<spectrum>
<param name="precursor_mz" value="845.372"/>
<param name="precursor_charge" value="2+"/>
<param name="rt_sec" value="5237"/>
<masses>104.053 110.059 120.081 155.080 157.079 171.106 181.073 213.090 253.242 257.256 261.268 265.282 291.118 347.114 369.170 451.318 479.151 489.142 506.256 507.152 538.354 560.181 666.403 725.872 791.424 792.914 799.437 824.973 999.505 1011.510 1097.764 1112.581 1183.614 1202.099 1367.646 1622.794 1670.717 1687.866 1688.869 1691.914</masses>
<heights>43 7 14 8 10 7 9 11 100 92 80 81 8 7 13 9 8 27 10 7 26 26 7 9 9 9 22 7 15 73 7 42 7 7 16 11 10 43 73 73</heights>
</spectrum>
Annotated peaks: [(451.32, "y1 +K(tmtpro)"), (538.35, "y2 +S"), (799.44, "y4 +C(cam)T"), (1011.51, "y6 +PD"), (506.26, "y6^2"), (1183.61, "y8 +AT"), (507.15, "b4"), (1367.65, "y10-H2O"), (489.14, "b4-H2O"), (560.18, "b5-H2O"), (104.05, "imm(M)")]
Peptide: (ac)-MMDSATPDC(cam)TSK(tmtpro) (90%)
Mods: acetylation on the N-terminus, carbamidomethylation on C9 and a TMTpro tag on K12 | Formula: C61[13C]7H113N15[15N]2O26S3 | Matched intensity: 25% | Backbone bonds with an ion: 5 of 11 | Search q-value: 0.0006 | From protein: Inhibitor of Bruton tyrosine kinase (LOC100751546, A0A9J7FRT4) | Protein positions: 1-12 | Protein's organism: Cricetulus griseus | Measured neutral mass: 1688.729 Da | Stretches of unproven order: M1-S4, A5-T6, P7-D8, C9-T10

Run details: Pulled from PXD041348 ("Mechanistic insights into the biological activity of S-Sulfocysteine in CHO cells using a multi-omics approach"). The sample derives from Cricetulus griseus. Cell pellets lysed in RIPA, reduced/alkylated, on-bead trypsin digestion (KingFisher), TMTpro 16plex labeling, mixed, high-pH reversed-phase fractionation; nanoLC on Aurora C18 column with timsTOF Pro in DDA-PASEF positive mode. Conditions of this sample: run type: fraction series; strain: CHO-K1 GS; material: cells; extract: tryptic peptides, high pH reversed-phase fraction; fraction: fraction 1. Proteins were subjected to digestion with trypsin. Instrument = timsTOF Pro.